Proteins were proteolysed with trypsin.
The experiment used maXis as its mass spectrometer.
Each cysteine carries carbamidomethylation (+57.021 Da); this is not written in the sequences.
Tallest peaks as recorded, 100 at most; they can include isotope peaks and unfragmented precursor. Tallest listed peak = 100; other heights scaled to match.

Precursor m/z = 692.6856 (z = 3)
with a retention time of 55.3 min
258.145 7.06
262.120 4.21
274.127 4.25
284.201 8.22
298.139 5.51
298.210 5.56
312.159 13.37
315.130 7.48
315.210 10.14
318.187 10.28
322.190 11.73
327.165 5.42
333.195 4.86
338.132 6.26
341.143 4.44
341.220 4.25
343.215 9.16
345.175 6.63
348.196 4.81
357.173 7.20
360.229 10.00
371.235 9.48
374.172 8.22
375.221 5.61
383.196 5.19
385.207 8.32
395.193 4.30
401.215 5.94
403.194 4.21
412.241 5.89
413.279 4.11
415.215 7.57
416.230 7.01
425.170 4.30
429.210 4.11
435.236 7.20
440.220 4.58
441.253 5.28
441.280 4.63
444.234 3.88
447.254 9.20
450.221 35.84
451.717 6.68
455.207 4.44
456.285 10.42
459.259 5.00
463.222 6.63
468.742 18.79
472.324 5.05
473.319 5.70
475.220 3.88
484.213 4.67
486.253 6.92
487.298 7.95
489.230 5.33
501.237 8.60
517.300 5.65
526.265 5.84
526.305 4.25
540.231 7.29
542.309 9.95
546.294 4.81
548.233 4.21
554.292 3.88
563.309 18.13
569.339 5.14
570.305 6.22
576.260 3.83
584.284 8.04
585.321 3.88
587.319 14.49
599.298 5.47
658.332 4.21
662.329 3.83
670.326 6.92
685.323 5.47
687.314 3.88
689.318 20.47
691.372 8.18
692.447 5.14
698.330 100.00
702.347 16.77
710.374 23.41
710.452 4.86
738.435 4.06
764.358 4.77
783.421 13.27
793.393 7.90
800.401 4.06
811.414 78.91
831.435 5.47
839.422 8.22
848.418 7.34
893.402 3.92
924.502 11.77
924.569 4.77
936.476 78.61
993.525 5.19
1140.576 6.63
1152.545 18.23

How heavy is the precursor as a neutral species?
It comes to 2075.035 Da, via (m/z − 1.00728) × 3.

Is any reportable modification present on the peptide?
Nope.

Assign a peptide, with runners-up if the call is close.
* AHLFDNILSEPEFLSDTK [99%]

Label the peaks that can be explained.
450.221 y_4, 563.309 y_5, 710.374 y_6, 839.422 y_7, 936.476 y_8, 468.742 y_8²⁺, 1152.545 y_10, 322.190 b_3, 584.284 b_5, 698.330 b_6, 811.414 b_7, 924.502 b_8, 1140.576 b_10, 345.175 y_3-H2O, 793.393 b_7-H2O, 993.525 b_9-H2O, 848.418 b_15-H2O²⁺, 783.421 a_7, 341.220 internal-NIL, 348.196 internal-FLS, 374.172 internal-PEF, 463.222 internal-FLSD, 689.318 internal-PEFLSD

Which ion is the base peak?
The signal at m/z 698.330 is annotated b_6: the first 6 residues (AHLFDN), charge 1+.

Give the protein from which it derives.
protein-serine/threonine phosphatase (F2DZ40), residues 88 to 105 (other genes whose proteins hold it: 1).

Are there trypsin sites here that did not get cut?
Missed sites: 0.